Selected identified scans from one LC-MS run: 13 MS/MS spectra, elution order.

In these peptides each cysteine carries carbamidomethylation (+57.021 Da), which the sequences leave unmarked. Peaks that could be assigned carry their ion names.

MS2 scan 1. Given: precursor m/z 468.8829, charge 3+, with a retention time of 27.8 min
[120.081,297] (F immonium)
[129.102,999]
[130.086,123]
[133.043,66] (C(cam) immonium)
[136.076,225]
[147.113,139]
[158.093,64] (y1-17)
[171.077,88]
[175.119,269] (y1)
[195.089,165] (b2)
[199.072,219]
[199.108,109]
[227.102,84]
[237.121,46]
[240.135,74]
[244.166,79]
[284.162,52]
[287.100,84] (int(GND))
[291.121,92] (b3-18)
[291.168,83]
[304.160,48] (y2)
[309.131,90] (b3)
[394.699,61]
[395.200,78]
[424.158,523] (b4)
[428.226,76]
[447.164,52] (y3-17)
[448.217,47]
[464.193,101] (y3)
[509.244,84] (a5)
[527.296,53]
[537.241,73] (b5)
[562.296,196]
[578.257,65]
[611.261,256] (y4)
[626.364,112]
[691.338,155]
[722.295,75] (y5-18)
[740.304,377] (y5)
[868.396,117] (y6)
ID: HGNDIKEFCER
Confidence in the match: 99%
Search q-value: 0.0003 | Taxon: Treponema denticola

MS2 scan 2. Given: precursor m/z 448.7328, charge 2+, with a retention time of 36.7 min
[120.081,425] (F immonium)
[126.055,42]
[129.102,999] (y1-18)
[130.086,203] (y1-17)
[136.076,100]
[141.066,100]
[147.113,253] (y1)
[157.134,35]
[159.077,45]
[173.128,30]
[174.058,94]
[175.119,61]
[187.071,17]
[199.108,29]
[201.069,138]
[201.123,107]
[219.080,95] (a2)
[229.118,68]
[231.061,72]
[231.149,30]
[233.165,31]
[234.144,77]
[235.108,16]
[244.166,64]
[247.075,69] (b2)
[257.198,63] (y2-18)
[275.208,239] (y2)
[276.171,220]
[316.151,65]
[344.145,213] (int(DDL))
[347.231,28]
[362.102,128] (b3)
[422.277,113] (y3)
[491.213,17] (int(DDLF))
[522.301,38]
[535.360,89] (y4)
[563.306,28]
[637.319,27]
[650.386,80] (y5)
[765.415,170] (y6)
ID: MDDLFKK
Confidence in the match: 99%
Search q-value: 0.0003 | Taxon: Treponema denticola

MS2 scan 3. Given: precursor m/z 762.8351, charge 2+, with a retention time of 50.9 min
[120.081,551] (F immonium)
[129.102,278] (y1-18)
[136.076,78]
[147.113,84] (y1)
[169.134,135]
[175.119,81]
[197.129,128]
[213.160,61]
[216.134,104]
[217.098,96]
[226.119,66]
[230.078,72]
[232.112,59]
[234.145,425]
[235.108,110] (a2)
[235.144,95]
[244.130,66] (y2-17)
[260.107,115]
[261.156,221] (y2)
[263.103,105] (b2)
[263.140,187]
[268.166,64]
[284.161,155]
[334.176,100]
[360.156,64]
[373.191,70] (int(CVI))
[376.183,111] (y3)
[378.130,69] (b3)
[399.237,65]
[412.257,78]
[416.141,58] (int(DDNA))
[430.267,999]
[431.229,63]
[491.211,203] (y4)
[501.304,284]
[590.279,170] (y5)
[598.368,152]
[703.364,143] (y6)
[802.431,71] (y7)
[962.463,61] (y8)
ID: FDDNACVIVDDNK
Confidence in the match: 99%
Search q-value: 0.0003 | Taxon: Treponema denticola

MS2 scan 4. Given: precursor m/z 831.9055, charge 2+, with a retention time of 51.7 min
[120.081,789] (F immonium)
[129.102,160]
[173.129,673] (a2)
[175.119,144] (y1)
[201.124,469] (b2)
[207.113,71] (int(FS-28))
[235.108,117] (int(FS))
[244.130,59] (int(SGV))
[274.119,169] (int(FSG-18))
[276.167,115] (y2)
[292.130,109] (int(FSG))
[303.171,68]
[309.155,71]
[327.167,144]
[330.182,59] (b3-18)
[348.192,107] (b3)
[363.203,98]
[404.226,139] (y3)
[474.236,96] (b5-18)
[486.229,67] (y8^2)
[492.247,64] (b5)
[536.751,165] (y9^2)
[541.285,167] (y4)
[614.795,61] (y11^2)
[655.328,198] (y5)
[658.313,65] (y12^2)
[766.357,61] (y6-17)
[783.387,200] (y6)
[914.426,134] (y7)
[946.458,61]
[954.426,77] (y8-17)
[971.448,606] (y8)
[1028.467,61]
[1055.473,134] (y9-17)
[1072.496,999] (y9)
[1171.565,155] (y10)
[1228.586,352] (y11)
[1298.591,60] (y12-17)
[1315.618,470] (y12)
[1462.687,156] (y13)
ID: SLFSGVTGMQNHQTR
Confidence in the match: 99%
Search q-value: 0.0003 | Taxon: Treponema denticola

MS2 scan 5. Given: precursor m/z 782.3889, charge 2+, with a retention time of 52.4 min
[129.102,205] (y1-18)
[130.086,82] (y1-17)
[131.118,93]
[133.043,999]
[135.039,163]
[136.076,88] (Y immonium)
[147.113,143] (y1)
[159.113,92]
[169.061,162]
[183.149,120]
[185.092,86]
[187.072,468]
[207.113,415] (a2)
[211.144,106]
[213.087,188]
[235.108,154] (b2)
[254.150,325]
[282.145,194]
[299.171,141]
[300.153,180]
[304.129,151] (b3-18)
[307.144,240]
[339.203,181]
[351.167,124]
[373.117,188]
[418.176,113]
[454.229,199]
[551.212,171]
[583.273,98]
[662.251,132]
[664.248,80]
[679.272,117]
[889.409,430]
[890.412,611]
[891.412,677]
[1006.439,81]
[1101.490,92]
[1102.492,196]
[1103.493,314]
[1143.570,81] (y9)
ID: SFSVDYYEQGIKK
Confidence in the match: 90%
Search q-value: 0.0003 | Taxon: Treponema denticola
Probable second peptide in the scan: EGICPDPLQDECK/2 at m/z 780.84, with b2 187.072, b3 300.153, y2 307.144, y4 551.212, y5 679.272, y7 889.409, y9 1101.490

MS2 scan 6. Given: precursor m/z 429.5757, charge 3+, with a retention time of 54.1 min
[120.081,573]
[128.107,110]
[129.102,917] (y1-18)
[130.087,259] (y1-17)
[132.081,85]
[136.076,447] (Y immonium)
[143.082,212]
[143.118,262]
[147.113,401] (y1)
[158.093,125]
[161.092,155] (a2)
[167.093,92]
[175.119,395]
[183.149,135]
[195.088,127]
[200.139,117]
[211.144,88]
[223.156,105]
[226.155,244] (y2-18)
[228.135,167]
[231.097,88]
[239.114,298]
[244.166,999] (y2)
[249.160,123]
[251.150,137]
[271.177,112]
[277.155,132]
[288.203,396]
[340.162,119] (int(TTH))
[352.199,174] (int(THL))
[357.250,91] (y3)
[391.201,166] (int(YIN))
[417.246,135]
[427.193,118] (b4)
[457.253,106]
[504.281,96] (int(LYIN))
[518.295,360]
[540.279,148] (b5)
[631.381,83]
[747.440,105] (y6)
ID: STTHLYINLPK
Confidence in the match: 99%
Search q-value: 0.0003 | Taxon: Treponema denticola

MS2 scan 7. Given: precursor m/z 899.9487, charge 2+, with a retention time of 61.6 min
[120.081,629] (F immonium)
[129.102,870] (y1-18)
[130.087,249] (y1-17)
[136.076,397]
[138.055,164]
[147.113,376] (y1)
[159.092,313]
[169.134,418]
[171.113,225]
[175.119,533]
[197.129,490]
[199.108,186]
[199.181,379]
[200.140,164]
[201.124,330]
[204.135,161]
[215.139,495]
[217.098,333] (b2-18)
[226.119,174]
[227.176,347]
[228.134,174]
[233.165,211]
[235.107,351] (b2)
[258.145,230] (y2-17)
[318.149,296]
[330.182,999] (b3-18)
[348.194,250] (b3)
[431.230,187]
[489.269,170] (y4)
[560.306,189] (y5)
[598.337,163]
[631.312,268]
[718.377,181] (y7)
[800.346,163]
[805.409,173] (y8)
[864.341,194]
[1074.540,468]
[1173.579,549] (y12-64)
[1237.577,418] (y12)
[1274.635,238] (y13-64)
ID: FSLITPTSM[Oxidation]SSAADVQK
Confidence in the match: 99%
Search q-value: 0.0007 | Taxon: Treponema denticola

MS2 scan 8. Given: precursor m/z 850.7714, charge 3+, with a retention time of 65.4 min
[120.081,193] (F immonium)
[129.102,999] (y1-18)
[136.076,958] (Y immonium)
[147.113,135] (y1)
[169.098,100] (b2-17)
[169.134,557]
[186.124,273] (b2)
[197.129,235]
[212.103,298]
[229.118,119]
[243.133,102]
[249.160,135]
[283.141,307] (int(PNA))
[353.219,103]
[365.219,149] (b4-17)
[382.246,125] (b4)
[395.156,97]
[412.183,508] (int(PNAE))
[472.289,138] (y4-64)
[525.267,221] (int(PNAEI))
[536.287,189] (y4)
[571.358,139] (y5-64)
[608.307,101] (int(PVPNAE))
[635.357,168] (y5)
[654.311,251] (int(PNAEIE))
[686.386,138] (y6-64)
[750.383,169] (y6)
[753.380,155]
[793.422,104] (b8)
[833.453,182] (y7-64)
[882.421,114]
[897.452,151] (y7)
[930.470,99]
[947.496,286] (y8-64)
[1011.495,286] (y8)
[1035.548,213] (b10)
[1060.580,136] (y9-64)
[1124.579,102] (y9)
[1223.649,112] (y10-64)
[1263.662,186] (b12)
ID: GKPVPNAEIEVEYINFDVNM[Oxidation]KK
Confidence in the match: 99%
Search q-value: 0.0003 | Taxon: Treponema denticola

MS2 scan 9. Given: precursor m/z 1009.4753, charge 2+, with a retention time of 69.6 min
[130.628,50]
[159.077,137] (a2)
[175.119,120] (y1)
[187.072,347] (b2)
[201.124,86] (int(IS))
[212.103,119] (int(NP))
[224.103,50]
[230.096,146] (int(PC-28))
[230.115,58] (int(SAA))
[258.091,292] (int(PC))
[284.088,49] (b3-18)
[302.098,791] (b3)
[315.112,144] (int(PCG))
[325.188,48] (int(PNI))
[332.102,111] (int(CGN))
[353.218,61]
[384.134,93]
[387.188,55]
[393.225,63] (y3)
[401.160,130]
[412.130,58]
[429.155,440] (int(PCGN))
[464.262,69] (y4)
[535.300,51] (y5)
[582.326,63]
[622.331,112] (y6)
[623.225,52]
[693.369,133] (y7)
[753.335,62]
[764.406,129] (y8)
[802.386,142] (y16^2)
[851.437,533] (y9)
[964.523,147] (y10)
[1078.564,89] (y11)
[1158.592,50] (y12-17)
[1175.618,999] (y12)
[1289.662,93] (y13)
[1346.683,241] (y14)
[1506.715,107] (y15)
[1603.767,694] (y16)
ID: DADIPCGNPNISAASAAFAR
Confidence in the match: 99%
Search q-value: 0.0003 | Taxon: Treponema denticola

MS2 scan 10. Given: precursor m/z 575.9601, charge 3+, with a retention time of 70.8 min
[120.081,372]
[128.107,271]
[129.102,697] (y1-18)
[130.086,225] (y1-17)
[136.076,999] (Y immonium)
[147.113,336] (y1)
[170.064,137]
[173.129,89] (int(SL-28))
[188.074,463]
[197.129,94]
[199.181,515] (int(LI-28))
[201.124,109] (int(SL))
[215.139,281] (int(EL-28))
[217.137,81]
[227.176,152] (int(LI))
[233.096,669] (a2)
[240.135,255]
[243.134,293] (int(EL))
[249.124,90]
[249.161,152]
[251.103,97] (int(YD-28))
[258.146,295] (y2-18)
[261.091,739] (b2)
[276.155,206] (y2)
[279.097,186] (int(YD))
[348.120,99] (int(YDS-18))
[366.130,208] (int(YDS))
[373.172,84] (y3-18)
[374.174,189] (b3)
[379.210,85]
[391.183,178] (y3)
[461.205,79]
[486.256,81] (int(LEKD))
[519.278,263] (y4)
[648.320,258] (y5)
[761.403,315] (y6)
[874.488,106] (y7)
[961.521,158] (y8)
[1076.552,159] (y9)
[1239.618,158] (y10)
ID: MELIYDSLLEKDEK
Confidence in the match: 99%
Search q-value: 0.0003 | Taxon: Treponema denticola

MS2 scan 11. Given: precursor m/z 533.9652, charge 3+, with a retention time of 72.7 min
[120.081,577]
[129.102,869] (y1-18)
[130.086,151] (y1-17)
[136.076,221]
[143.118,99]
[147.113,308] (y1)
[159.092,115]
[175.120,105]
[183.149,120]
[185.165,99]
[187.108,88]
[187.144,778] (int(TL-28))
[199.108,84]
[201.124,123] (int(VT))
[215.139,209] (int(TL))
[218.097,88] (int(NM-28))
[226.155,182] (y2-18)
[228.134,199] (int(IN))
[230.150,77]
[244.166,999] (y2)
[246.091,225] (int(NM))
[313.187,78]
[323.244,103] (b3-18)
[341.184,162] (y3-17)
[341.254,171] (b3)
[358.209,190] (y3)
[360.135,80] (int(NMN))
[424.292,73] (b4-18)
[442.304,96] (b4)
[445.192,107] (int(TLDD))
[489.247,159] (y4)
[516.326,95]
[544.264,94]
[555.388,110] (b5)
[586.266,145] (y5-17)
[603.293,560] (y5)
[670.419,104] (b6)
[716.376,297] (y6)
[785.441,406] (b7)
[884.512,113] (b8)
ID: KLVTLDDVINMNPK
Confidence in the match: 99%
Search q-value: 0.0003 | Taxon: Treponema denticola

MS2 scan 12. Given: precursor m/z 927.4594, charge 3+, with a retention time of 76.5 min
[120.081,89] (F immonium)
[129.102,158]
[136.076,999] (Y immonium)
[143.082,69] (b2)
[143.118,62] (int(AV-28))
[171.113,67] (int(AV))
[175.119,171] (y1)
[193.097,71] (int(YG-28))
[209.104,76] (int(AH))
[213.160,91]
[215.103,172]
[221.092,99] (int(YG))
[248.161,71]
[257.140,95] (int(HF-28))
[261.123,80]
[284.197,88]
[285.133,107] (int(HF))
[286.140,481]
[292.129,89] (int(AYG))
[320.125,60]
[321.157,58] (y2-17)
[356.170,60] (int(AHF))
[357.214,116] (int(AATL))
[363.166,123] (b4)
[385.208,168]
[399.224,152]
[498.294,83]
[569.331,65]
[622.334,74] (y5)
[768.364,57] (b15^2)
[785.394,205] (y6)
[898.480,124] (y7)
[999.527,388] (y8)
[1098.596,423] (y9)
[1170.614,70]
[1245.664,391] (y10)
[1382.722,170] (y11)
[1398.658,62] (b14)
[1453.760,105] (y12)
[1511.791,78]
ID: AAYGYSDKDAATLAHFVTIYNAVYR
Confidence in the match: 90%
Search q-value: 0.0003 | Taxon: Treponema denticola

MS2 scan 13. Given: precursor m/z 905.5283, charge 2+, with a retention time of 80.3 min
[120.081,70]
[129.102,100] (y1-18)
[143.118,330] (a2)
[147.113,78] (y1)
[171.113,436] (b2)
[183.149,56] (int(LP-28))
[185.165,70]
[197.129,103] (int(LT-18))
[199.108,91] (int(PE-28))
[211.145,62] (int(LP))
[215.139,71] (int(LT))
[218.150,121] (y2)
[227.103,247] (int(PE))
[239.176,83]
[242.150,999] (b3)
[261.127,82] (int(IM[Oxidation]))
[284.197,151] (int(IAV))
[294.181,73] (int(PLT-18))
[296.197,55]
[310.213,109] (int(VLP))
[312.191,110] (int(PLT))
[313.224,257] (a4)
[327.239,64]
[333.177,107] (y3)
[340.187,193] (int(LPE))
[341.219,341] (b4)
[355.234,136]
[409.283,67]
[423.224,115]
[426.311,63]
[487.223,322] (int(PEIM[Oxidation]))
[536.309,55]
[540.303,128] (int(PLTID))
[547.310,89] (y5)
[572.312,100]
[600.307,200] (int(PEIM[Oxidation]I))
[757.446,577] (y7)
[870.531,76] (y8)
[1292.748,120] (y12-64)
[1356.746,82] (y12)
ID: GIAVLPEIM[Oxidation]IPLTIDAK
Confidence in the match: 99%
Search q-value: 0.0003 | Taxon: Treponema denticola

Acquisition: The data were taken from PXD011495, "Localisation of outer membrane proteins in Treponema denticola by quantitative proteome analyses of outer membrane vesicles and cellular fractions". This one is from Treponema denticola ATCC 35405. The sample was digested using trypsin. Mass spectrometer Q Exactive, fragmentation HCD.